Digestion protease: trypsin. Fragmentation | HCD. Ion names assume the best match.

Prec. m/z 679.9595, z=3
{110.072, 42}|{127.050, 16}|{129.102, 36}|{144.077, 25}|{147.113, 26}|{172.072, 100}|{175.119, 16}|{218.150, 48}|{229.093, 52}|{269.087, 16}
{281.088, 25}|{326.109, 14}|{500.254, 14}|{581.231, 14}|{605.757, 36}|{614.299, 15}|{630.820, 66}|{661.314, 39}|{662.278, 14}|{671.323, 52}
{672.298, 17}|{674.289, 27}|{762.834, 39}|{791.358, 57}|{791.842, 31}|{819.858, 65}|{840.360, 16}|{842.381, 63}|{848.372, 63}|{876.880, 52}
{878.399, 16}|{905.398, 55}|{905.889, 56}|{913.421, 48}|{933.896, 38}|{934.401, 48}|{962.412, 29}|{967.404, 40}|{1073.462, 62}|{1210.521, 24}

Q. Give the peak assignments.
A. 175.119 y1 +R; 500.254 y6; 614.299 y8 +GG; 671.323 y9 +G; 842.381 y11 +GN; 913.421 y12 +A; 1073.462 y13 +C[+57.0215]; 1210.521 y14 +H; 605.757 y14 2+; 762.834 y18 2+; 791.358 y19 2+ +G; 819.858 y20 2+ +G; 848.372 y21 2+ +G; 876.880 y22 2+ +G; 905.398 y23 2+ +G; 933.896 y24 2+ +G; 962.412 y25 2+ +G; 172.072 b2 +NG; 229.093 b3 +G; 269.087 b4-NH3; 326.109 b5-NH3; 144.077 a2; 674.289 prec-NH3 3+; 110.072 immonium H; 934.401 y24 2+ 13C

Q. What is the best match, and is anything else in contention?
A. {"NGGGGGGGGSGLHC[+57.0215]AGNGGGGGGGPR": "99%"}

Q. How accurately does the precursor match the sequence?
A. Theory gives m/z 679.9599; the error is then -0.6 ppm.

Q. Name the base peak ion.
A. That peak, m/z 172.072, is b2: the first 2 residues (NG), charge 1+.

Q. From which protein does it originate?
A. Sorting nexin-27 (SNX27, Q96L92), residues 17 to 42.

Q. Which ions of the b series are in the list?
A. b2 and b3.